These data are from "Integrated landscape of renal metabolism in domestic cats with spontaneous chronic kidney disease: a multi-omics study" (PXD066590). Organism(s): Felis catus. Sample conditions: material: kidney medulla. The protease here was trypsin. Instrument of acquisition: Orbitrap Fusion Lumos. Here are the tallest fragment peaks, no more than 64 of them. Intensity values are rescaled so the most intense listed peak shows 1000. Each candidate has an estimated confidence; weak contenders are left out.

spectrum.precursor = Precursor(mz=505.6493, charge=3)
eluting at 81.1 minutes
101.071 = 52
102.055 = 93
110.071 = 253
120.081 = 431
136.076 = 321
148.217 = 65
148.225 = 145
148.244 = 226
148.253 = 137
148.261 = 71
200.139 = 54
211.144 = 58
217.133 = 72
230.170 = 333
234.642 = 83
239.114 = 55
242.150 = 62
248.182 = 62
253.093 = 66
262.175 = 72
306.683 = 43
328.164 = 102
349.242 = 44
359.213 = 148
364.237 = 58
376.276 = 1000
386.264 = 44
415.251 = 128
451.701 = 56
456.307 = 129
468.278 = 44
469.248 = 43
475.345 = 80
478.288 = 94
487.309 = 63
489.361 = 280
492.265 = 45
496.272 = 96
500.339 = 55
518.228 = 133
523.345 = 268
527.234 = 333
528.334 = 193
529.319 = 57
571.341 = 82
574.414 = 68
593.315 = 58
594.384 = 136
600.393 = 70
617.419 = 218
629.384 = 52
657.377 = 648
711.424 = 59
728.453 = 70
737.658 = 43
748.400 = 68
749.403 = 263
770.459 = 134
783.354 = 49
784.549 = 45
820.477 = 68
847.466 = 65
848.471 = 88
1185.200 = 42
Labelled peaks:
101.071 → imm. Q
102.055 → imm. E
230.170 → tag ion
376.276 → y1
415.251 → b2
489.361 → y2
500.339 → a3
528.334 → b3
600.393 → y3-NH3
617.419 → y3
629.384 → a4
657.377 → b4
728.453 → y4-NH3
770.459 → b5
Top candidate: [+229.1629]-GQLELQQLK[+229.1629], near certain
Calculated mass: 1513.9234 Da
Intensity explained: 39%
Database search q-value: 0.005
Source protein: SH3 domain-containing protein (BCAR1, A0ABI7W590)
Neutral mass: 1513.926 Da
Order not fixed by the main ion series: G1-Q2